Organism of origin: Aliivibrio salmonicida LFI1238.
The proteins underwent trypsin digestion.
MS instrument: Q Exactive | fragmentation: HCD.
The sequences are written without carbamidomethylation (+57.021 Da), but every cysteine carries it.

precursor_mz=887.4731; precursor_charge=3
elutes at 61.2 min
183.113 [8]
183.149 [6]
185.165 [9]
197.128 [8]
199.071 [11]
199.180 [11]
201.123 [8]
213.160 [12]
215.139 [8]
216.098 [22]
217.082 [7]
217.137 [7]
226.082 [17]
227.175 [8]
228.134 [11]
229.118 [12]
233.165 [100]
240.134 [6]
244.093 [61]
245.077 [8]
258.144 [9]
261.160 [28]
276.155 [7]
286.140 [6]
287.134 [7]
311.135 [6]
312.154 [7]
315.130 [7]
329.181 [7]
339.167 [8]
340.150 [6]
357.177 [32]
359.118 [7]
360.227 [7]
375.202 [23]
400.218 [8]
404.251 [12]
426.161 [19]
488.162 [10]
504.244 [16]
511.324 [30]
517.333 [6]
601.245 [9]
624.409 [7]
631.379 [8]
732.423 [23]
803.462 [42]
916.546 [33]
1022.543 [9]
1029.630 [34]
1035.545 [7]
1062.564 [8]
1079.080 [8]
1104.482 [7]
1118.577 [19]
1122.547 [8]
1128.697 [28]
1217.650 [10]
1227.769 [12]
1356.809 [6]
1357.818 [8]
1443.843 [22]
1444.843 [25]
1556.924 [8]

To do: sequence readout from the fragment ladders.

In neutral form, the 3+ precursor at m/z 887.4731 has a mass of 2659.397 Da.

y series, C-terminal residue first, counted from water plus a proton (19.018):
y2 276.155: +257.137 = possibly E + K, or R + T (order not shown)
y3 404.251: +128.096 = K
y4 517.333: +113.082 = L/I
y5 631.379: +114.046 = N
y6 732.423: +101.044 = T
y7 803.462: +71.039 = A
y8 916.546: +113.084 = L/I
y9 1029.630: +113.084 = L/I
y10 1128.697: +99.067 = V
y11 1227.769: +99.072 = V
y12 1356.809: +129.040 = E
y13 1443.843: +87.034 = S
y14 1556.924: +113.081 = L/I
From the last y ion to the whole peptide (MH+): 1103.48 = a gap that this step does not resolve

b series, reading in from the N-terminus, initial value a proton (1.007):
b2 261.160: +260.153 = possibly F + L/I (order not shown)
b3 375.202: +114.042 = N
b4 504.244: +129.042 = E
b 1104.482: +600.238 = a gap that this step does not resolve

So far the sequence reads <260.153>NE<600.238>LSEVVLLATNLK<257.137>, with masses in place of the unread parts. Leu and Ile weigh the same, so both are written L.

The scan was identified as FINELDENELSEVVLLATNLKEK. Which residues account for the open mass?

260.153: FI, 260.152 by calculation
600.238: LDENE, 600.239 by calculation
257.137: EK, 257.138 by calculation
Calculated mass 2659.396 Da; observed 2659.397 Da.

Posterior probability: 99%
Peaks accounted for: [(233.165, "a2"), (244.093, "int. NE"), (803.462, "y7"), (1029.630, "y9"), (916.546, "y8"), (357.177, "int. INE"), (1128.697, "y10"), (261.160, "b2"), (1444.843, "y13 iso1"), (732.423, "y6"), (375.202, "b3"), (216.098, "int. TN"), (1443.843, "y13"), (226.082, "int. NE-H2O"), (504.244, "b4"), (1227.769, "y11"), (213.160, "int. VL"), (229.118, "int. LD"), (404.251, "y3"), (228.134, "int. IN"), (199.071, "int. SE-H2O"), (199.180, "int. LL-CO"), (488.162, "int. DENE"), (185.165, "int. VL-CO"), (258.144, "y2-H2O"), (1022.543, "y18 2+"), (631.379, "y5"), (245.077, "int. DE"), (1357.818, "y12 iso1"), (1079.080, "y19 2+"), (400.218, "int. LATN"), (339.167, "int. INE-H2O"), (201.123, "int. LS"), (227.175, "int. LL"), (1556.924, "y14"), (183.113, "int. LS-H2O"), (329.181, "int. TNL"), (1104.482, "b9"), (287.134, "int. ATN"), (359.118, "int. DEN"), (217.082, "int. SE"), (276.155, "y2"), (1356.809, "y12"), (517.333, "y4")]